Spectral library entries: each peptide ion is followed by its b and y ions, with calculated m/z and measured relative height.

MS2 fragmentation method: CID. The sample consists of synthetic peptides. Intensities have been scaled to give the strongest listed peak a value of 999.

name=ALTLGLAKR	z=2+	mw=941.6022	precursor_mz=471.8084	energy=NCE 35
|| m/e || Int. || ion ||
|| 175.119 || 70 || y1 ||
|| 185.128 || 120 || b2 ||
|| 272.682 || 50 || y5(2+) ||
|| 286.176 || 220 || b3 ||
|| 303.214 || 50 || y2 ||
|| 329.224 || 70 || y6(2+) ||
|| 374.251 || 150 || y3 ||
|| 379.748 || 999 || y7(2+) ||
|| 399.260 || 20 || b4 ||
|| 436.290 || 150 || y8(2+) ||
|| 456.282 || 30 || b5 ||
|| 487.335 || 120 || y4 ||
|| 544.357 || 749 || y5 ||
|| 569.366 || 30 || b6 ||
|| 640.403 || 30 || b7 ||
|| 657.441 || 290 || y6 ||
|| 758.488 || 410 || y7 ||
|| 768.498 || 20 || b8 ||
//

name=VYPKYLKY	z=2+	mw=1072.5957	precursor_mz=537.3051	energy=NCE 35
|| m/e || Int. || ion ||
|| 182.081 || 70 || y1 ||
|| 263.139 || 210 || b2 ||
|| 310.176 || 70 || y2 ||
|| 406.239 || 799 || y6(2+) ||
|| 423.260 || 10 || y3 ||
|| 446.768 || 70 || b7(2+) ||
|| 488.287 || 120 || b4 ||
|| 586.324 || 50 || y4 ||
|| 714.419 || 20 || y5 ||
|| 764.434 || 120 || b6 ||
|| 811.471 || 999 || y6 ||
|| 892.529 || 80 || b7 ||
//

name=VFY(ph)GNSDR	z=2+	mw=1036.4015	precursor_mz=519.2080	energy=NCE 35
|| m/e || Int. || ion ||
|| 175.119 || 40 || y1 ||
|| 247.144 || 160 || b2 ||
|| 290.146 || 20 || y2 ||
|| 377.178 || 50 || y3 ||
|| 469.674 || 559 || y7(2+) ||
|| 490.174 || 190 || b3 ||
|| 491.221 || 80 || y4 ||
|| 547.195 || 20 || b4 ||
|| 548.242 || 240 || y5 ||
|| 661.238 || 30 || b5 ||
|| 791.272 || 999 || y6 ||
|| 863.297 || 40 || b7 ||
|| 938.340 || 70 || y7 ||
//

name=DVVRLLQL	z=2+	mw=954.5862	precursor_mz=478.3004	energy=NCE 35
|| m/e || Int. || ion ||
|| 215.103 || 120 || b2 ||
|| 260.160 || 300 || y2 ||
|| 314.171 || 40 || b3 ||
|| 348.724 || 40 || b6(2+) ||
|| 371.253 || 20 || y6(2+) ||
|| 373.245 || 60 || y3 ||
|| 412.753 || 999 || b7(2+) ||
|| 420.787 || 10 || y7(2+) ||
|| 470.272 || 230 || b4 ||
|| 486.329 || 30 || y4 ||
|| 583.356 || 90 || b5 ||
|| 642.430 || 80 || y5 ||
|| 696.440 || 659 || b6 ||
|| 741.498 || 220 || y6 ||
|| 824.499 || 290 || b7 ||
//

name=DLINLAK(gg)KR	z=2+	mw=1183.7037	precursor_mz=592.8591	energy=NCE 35
|| m/e || Int. || ion ||
|| 175.119 || 50 || y1 ||
|| 229.118 || 270 || b2 ||
|| 303.214 || 140 || y2 ||
|| 308.698 || 20 || y4(2+) ||
|| 342.202 || 90 || b3 ||
|| 365.240 || 60 || y5(2+) ||
|| 422.262 || 519 || y6(2+) ||
|| 441.756 || 10 || b7(2+) ||
|| 456.245 || 150 || b4 ||
|| 478.804 || 819 || y7(2+) ||
|| 535.346 || 999 || y8(2+) ||
|| 545.352 || 360 || y3 ||
|| 569.329 || 160 || b5 ||
|| 616.389 || 959 || y4 ||
|| 640.366 || 40 || b6 ||
|| 729.473 || 390 || y5 ||
|| 843.516 || 799 || y6 ||
|| 882.504 || 70 || b7 ||
|| 956.600 || 120 || y7 ||
|| 1010.599 || 30 || b8 ||
//

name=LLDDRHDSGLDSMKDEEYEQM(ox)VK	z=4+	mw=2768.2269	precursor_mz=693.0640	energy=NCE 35
|| m/e || Int. || ion ||
|| 227.175 || 50 || b2 ||
|| 342.202 || 10 || b3 ||
|| 375.698 || 30 || b6(2+) ||
|| 393.217 || 20 || y3 ||
|| 433.212 || 90 || b7(2+) ||
|| 457.229 || 30 || b4 ||
|| 471.715 || 10 || y7(2+) ||
|| 476.728 || 80 || b8(2+) ||
|| 482.548 || 10 || y11(3+) ||
|| 485.889 || 10 || b13(3+) ||
|| 505.239 || 100 || b9(2+) ||
|| 521.275 || 50 || y4 ||
|| 561.781 || 100 || b10(2+) ||
|| 566.930 || 60 || b15(3+) ||
|| 587.595 || 20 || y14(3+) ||
|| 593.750 || 30 || y9(2+) ||
|| 609.944 || 30 || b16(3+) ||
|| 613.330 || 10 || b5 ||
|| 619.294 || 190 || b11(2+) ||
|| 635.613 || 20 || y16(3+) ||
|| 650.318 || 110 || y5 ||
|| 652.958 || 50 || b17(3+) ||
|| 657.798 || 70 || y10(2+) ||
|| 662.810 || 60 || b12(2+) ||
|| 673.956 || 40 || y17(3+) ||
|| 707.313 || 20 || b18(3+) ||
|| 719.642 || 50 || y18(3+) ||
|| 723.318 || 30 || y11(2+) ||
|| 728.330 || 70 || b13(2+) ||
|| 750.389 || 100 || b6 ||
|| 766.834 || 170 || y12(2+) ||
|| 771.676 || 150 || y19(3+) ||
|| 792.378 || 100 || b14(2+) ||
|| 810.018 || 160 || y20(3+) ||
|| 813.381 || 150 || y6 ||
|| 824.347 || 230 || y13(2+) ||
|| 842.025 || 20 || b21(3+) ||
|| 848.360 || 999 || y21(3+) ||
|| 849.891 || 220 || b15(2+) ||
|| 865.416 || 60 || b7 ||
|| 875.048 || 20 || b22(3+) ||
|| 880.890 || 60 || y14(2+) ||
|| 886.055 || 200 || y22(3+) ||
|| 909.400 || 150 || y15(2+) ||
|| 914.413 || 30 || b16(2+) ||
|| 942.424 || 60 || y7 ||
|| 952.916 || 230 || y16(2+) ||
|| 978.934 || 80 || b17(2+) ||
|| 1010.430 || 40 || y17(2+) ||
|| 1060.465 || 10 || b18(2+) ||
|| 1071.466 || 40 || y8 ||
|| 1122.554 || 10 || b10 ||
|| 1124.987 || 10 || b19(2+) ||
|| 1186.493 || 40 || y9 ||
|| 1189.016 || 20 || b20(2+) ||
|| 1314.588 || 10 || y10 ||
//

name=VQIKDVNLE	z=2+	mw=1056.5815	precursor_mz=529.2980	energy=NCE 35
|| m/e || Int. || ion ||
|| 228.134 || 589 || b2 ||
|| 261.145 || 220 || y2 ||
|| 341.218 || 250 || b3 ||
|| 342.208 || 40 || b6(2+) ||
|| 375.187 || 90 || y3 ||
|| 399.229 || 150 || b7(2+) ||
|| 455.771 || 799 || b8(2+) ||
|| 469.313 || 30 || b4 ||
|| 474.256 || 70 || y4 ||
|| 479.764 || 110 || y8(2+) ||
|| 584.340 || 150 || b5 ||
|| 589.283 || 30 || y5 ||
|| 683.409 || 240 || b6 ||
|| 717.378 || 350 || y6 ||
|| 797.452 || 539 || b7 ||
|| 830.462 || 999 || y7 ||
|| 910.536 || 470 || b8 ||
|| 958.520 || 20 || y8 ||
//

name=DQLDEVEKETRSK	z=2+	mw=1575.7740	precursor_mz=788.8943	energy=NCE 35
|| m/e || Int. || ion ||
|| 234.145 || 340 || y2 ||
|| 244.093 || 40 || b2 ||
|| 357.177 || 120 || b3 ||
|| 374.719 || 20 || y6(2+) ||
|| 439.241 || 20 || y7(2+) ||
|| 472.204 || 20 || b4 ||
|| 479.230 || 20 || b8(2+) ||
|| 488.775 || 20 || y8(2+) ||
|| 491.294 || 709 || y4 ||
|| 543.751 || 50 || b9(2+) ||
|| 553.296 || 20 || y9(2+) ||
|| 594.275 || 80 || b10(2+) ||
|| 610.810 || 130 || y10(2+) ||
|| 620.336 || 20 || y5 ||
|| 672.326 || 20 || b11(2+) ||
|| 700.315 || 280 || b6 ||
|| 715.842 || 10 || b12(2+) ||
|| 731.381 || 20 || y12(2+) ||
|| 748.431 || 100 || y6 ||
|| 877.474 || 999 || y7 ||
|| 1086.495 || 440 || b9 ||
|| 1105.585 || 30 || y9 ||
|| 1187.543 || 10 || b10 ||
|| 1220.612 || 490 || y10 ||
|| 1333.696 || 30 || y11 ||
|| 1343.644 || 420 || b11 ||
|| 1430.676 || 210 || b12 ||
//

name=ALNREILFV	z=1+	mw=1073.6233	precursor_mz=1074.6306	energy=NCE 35
|| m/e || Int. || ion ||
|| 455.272 || 275 || b4 ||
|| 584.315 || 300 || b5 ||
|| 697.399 || 200 || b6 ||
|| 776.466 || 275 || y6 ||
|| 810.483 || 475 || b7 ||
|| 890.509 || 100 || y7 ||
|| 957.552 || 999 || b8 ||
//

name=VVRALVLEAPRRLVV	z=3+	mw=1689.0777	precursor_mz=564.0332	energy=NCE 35
|| m/e || Int. || ion ||
|| 355.245 || 28 || b3 ||
|| 370.250 || 14 || y6(2+) ||
|| 405.769 || 999 || y7(2+) ||
|| 486.340 || 28 || y4 ||
|| 526.832 || 28 || y9(2+) ||
|| 539.366 || 42 || b5 ||
|| 576.367 || 14 || y10(2+) ||
|| 632.909 || 28 || y11(2+) ||
|| 638.435 || 111 || b6 ||
|| 668.427 || 125 || y12(2+) ||
|| 737.472 || 97 || b13(2+) ||
|| 751.519 || 69 || b7 ||
|| 880.561 || 402 || b8 ||
|| 951.599 || 14 || b9 ||
//

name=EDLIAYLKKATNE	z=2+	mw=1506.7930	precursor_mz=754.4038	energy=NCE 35
|| m/e || Int. || ion ||
|| 245.077 || 40 || b2 ||
|| 262.103 || 80 || y2 ||
|| 345.693 || 70 || y6(2+) ||
|| 358.161 || 130 || b3 ||
|| 363.151 || 60 || y3 ||
|| 402.235 || 10 || y7(2+) ||
|| 434.188 || 60 || y4 ||
|| 471.245 || 80 || b4 ||
|| 473.766 || 160 || b8(2+) ||
|| 483.766 || 60 || y8(2+) ||
|| 519.285 || 70 || y9(2+) ||
|| 537.813 || 80 || b9(2+) ||
|| 542.282 || 300 || b5 ||
|| 562.283 || 100 || y5 ||
|| 573.332 || 90 || b10(2+) ||
|| 575.827 || 130 || y10(2+) ||
|| 623.856 || 999 || b11(2+) ||
|| 632.369 || 180 || y11(2+) ||
|| 689.882 || 250 || y12(2+) ||
|| 690.378 || 390 || y6 ||
|| 705.345 || 599 || b6 ||
|| 803.462 || 130 || y7 ||
|| 818.429 || 60 || b7 ||
|| 946.524 || 20 || b8 ||
|| 966.525 || 270 || y8 ||
|| 1037.563 || 130 || y9 ||
|| 1074.619 || 30 || b9 ||
|| 1145.656 || 40 || b10 ||
|| 1150.647 || 70 || y10 ||
|| 1246.704 || 90 || b11 ||
|| 1263.731 || 100 || y11 ||
|| 1360.747 || 80 || b12 ||
|| 1378.758 || 90 || y12 ||
//